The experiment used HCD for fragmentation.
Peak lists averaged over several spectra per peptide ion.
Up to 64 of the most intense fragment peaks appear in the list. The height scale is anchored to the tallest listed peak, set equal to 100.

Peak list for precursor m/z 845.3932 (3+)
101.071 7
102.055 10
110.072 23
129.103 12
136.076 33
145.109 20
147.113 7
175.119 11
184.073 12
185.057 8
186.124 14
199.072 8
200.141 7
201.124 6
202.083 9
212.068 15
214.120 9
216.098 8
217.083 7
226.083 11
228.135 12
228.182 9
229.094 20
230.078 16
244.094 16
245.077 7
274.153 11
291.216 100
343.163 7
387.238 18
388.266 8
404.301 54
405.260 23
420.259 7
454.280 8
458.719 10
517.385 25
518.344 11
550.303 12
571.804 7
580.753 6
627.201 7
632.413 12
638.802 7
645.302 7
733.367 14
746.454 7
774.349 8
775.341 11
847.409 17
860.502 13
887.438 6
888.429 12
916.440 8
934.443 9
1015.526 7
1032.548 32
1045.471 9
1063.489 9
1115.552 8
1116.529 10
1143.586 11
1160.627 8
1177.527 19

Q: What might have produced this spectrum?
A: (+144.10)-EIYS(+79.97)NNSENVQGDNNDIIK(+144.10) (probable, 90%); (+144.10)-EIYSNNS(+79.97)ENVQGDNNDIIK(+144.10) (unlikely, 10%)
The fragments leave the site open.

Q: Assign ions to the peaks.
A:
ion	m/z
y1	291.216
y2	404.301
immonium Y	136.076
y8	1032.548
y3	517.385
tag ion	145.109
int NN	229.094
b9-H3PO4	1177.527
b2	387.238
b6-H3PO4	847.409
int EN	244.094
int DN	230.078
b5-H3PO4	733.367
int NV-CO	186.124
y6	860.502
int VQ	228.135
int NS-H2O	184.073
y4	632.413
b3	550.303
int EN-H2O	226.083
y9-NH3	1143.586
b1	274.153
immonium E	102.055
b8-H3PO4	1063.489
int NS	202.083
int NV	214.120
b7-H3PO4	934.443
int SE-H2O	199.072
int EN-CO	216.098
immonium Q	101.071
int ENV	343.163
y8-NH3	1015.526
y9-H2O^2	571.804
y5	746.454
int VQ-CO	200.141
int SE	217.083

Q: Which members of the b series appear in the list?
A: b1, b2 and b3.

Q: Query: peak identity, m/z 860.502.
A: It is y6 at m/z 860.502: the last 6 residues (NNDIIK), charge 1+.